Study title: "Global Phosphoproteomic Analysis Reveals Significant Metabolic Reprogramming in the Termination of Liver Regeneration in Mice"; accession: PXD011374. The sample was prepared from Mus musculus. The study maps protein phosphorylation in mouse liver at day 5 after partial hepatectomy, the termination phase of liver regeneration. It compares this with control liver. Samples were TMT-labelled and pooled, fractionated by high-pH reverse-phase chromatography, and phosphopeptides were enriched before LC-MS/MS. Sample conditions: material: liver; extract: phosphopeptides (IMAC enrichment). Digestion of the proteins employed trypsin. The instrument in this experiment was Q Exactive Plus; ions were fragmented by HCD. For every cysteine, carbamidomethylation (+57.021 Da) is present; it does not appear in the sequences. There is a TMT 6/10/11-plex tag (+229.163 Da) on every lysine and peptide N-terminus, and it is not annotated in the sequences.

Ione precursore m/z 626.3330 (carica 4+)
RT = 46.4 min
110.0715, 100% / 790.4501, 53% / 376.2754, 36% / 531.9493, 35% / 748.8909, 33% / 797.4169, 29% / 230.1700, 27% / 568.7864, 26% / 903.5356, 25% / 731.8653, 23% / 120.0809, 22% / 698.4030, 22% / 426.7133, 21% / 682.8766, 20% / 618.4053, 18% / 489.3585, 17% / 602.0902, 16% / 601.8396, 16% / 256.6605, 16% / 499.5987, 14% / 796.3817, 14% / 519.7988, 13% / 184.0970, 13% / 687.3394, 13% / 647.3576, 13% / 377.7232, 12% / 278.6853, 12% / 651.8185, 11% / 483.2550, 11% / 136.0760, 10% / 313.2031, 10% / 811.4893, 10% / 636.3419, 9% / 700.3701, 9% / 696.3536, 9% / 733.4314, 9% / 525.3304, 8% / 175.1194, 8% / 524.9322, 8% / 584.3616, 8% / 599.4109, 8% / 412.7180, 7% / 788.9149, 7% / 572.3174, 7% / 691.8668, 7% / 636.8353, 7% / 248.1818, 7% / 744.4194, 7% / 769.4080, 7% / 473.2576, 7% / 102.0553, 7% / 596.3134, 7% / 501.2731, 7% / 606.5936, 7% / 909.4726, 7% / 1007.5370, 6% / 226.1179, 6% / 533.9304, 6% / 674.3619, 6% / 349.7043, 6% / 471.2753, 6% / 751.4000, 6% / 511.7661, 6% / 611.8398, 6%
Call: RGS[Phospho]LELGNPSAAHLGDELK
How sure: 0.99
Next best: none found
Mass error: -0.6 ppm
Share of listed intensity explained: 59%
Cleavages seen: 13 of 18
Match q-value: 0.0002
Species: Mus musculus
Precursor neutral mass: 2501.303 Da
Order not fixed by the main ion series: R1-G2, S3-E5, P9-A11
Fragment assignments:
* 110.0715 = imm H
* 790.4501 = y5
* 376.2754 = y1
* 230.1700 = tag ion
* 568.7864 = b8^2
* 903.5356 = y6
* 731.8653 = b12^2
* 426.7133 = b5^2
* 682.8766 = b12-H3PO4^2
* 618.4053 = y3
* 489.3585 = y2
* 602.0902 = precursor-H3PO4^4 isotope
* 601.8396 = precursor-H3PO4^4
* 256.6605 = b3-H3PO4^2
* 519.7988 = b8-H3PO4^2
* 687.3394 = y17^3
* 647.3576 = b11-H3PO4^2
* 377.7232 = b5-H3PO4^2
* 651.8185 = b10-H2O^2
* 483.2550 = b6^2
* 313.2031 = b4-H3PO4^2
* 696.3536 = b11^2
* 733.4314 = y4
* 769.4080 = y13^2
* 102.0553 = imm E
* 533.9304 = b13^3
* 751.4000 = b13-H3PO4^2
* 511.7661 = b7^2
* 611.8398 = b10-H3PO4^2